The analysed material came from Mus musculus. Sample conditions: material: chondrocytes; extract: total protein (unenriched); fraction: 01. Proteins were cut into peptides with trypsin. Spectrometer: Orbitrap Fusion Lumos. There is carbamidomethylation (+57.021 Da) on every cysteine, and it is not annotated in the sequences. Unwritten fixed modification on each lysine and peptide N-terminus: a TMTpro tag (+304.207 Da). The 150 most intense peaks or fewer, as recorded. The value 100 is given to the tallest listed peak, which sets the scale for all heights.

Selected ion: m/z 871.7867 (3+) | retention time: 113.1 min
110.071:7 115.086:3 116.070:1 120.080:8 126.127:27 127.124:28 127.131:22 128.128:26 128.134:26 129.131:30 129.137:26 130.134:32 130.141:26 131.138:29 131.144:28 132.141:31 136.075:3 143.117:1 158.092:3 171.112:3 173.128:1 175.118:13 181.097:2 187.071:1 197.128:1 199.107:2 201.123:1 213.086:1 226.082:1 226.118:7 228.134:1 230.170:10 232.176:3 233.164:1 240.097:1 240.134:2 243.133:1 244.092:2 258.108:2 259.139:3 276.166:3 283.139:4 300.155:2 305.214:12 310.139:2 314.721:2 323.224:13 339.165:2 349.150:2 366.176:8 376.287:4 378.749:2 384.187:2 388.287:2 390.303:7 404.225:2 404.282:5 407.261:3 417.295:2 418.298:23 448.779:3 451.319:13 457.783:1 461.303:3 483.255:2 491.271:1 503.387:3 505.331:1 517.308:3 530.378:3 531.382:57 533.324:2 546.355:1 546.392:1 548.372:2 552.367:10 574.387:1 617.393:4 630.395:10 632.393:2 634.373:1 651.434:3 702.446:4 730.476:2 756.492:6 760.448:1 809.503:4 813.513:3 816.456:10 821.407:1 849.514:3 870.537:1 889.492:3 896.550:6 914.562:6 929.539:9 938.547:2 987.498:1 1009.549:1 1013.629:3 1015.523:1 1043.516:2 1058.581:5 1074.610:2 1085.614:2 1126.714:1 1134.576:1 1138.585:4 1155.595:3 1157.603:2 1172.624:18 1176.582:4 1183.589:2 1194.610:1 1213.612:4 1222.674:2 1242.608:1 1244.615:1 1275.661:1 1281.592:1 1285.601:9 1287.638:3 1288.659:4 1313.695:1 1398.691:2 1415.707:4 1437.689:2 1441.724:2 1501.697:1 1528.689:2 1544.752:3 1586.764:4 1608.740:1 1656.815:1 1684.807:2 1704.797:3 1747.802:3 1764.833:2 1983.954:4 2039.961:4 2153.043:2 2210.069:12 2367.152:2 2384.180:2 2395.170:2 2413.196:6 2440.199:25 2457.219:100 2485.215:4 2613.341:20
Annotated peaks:
y1 +R 175.118
y2 +T 276.166
y3 +Q 404.225
y4 +L 517.308
y5 +L 630.395
y7 +GE 816.456
y8 +I 929.539
y9 +E 1058.581
y10 +N 1172.624
y12 +QD 1415.707
y15 +PTE(na) 1764.833
y18 +GAF 2039.961
y19 +I 2153.043
y20 +G 2210.069
b1 +V 404.282
b2 +G 461.303
b3 +I 574.387
b5 +GA 702.446
b6 +F 849.514
b11 1441.724
b13 +NE 1684.807
b16 +IGE 1983.954
y1-17 158.092
y2-17 259.139
y10-17 1155.595
y12-17 1398.691
y15-17 1747.802
a1 376.287
a3 546.392
a13 1656.815
precursor 2613.341
int GIG 228.134
int EIG 300.155
imm. F 120.080
intact tag 305.214
reporter ion 126.127
reporter ion 127.124
reporter ion 127.131
reporter ion 128.128
reporter ion 128.134
reporter ion 129.131
reporter ion 129.137
reporter ion 130.134
reporter ion 130.141
reporter ion 131.138
reporter ion 131.144
reporter ion 132.141
Rank 1: VGIGAFPTEQDNEIGELLQTR, carrying a sodium ion in place of a proton (+21.982 Da) at an undetermined site
Conf.: fairly high
Could also be: none
Species: Mus musculus